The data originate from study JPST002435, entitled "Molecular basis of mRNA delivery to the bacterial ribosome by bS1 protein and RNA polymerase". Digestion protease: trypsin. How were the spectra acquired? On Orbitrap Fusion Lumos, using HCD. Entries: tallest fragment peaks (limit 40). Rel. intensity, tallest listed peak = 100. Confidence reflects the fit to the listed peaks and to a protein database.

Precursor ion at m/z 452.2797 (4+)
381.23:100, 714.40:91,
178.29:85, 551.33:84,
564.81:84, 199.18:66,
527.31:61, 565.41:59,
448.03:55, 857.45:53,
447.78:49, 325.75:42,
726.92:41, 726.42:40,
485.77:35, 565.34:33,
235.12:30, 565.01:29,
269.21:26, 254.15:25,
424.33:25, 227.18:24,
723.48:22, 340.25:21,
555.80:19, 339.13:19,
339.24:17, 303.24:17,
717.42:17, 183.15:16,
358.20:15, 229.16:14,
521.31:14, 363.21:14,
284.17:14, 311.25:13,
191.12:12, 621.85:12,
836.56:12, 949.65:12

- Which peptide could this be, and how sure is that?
  1. LIKPLLGTLE[+14.0157]YGLPHK, 90%

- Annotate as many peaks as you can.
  {"381.23": "y3", "714.40": "y6", "551.33": "y5", "564.81": "y10^2", "199.18": "a2", "527.31": "y14^3", "565.41": "b5", "448.03": "precursor-18^4 iso1", "857.45": "y7", "447.78": "precursor-18^4", "726.92": "y13^2 iso1", "726.42": "y13^2", "485.77": "y8^2", "565.34": "y15^3 iso1", "235.12": "internal PH", "565.01": "y15^3", "227.18": "b2", "555.80": "y10-18^2", "339.24": "internal IKP", "717.42": "y13-18^2", "363.21": "y3-18", "284.17": "y2", "191.12": "y3^2", "836.56": "b8", "949.65": "b9"}